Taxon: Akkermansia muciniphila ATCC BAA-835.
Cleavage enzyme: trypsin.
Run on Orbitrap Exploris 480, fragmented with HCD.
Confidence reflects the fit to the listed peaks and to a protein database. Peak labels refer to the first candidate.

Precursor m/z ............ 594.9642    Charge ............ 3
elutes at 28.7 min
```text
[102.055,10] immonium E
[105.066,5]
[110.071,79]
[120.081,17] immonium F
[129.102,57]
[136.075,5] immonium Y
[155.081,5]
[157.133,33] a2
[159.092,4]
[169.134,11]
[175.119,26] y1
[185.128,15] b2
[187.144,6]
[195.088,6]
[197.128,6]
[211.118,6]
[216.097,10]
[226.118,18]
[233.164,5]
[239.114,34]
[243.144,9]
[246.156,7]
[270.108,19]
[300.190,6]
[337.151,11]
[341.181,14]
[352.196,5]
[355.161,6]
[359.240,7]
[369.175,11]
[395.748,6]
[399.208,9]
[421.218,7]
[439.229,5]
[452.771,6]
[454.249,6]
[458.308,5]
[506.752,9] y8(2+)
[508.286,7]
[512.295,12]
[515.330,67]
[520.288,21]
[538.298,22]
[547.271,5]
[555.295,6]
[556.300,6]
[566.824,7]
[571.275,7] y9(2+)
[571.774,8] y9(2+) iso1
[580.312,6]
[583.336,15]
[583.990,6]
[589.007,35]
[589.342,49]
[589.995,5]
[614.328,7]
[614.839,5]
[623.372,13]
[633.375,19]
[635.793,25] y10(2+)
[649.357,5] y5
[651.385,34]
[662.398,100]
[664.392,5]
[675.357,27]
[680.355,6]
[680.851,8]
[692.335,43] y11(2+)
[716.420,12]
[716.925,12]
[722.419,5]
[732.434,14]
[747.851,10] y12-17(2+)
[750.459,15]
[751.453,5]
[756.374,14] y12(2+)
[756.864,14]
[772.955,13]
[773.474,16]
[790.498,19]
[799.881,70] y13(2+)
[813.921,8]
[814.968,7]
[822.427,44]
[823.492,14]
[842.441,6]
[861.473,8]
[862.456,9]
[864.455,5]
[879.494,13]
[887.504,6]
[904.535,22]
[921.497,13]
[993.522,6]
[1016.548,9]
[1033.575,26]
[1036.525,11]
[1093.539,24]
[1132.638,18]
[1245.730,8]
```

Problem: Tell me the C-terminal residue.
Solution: Arginine (R).

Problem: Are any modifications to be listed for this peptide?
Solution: No modifications to list.

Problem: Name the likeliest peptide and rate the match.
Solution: ALSQLEEAYENRGFR 99%

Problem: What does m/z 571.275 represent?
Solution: At m/z 571.275: y9(2+), corresponding to the last 9 residues (EAYENRGFR), charge 2+.